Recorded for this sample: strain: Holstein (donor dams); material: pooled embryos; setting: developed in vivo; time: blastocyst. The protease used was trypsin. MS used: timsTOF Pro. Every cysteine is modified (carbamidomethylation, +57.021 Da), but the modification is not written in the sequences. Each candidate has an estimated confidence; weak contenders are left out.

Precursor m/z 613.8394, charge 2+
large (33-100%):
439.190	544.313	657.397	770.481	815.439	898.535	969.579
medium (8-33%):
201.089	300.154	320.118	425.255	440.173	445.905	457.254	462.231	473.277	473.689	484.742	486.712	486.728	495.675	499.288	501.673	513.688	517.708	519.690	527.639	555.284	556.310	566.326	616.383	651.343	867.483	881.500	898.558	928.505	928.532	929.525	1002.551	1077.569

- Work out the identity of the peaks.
  y4	473.277
y5	544.313
y6	657.397
y7	770.481
y8	898.558
y9	969.579
y8-NH3	881.500
b4-H2O	439.190
b4-NH3	440.173

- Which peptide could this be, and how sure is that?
  EQAQLLANLAR
Confidence: confident

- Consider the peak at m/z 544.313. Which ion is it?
  The annotation at m/z 544.313 is y5, which stands for the last 5 residues (ANLAR), charge 1+.

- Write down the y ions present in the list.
  y4, y5, y6, y7, y8 and y9.

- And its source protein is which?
  COMTD1 protein (COMTD1, A4IFU3), residues 89 to 99.

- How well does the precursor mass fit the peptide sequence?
  Taking 613.8462 as the calculated m/z, the error equals -11.1 ppm.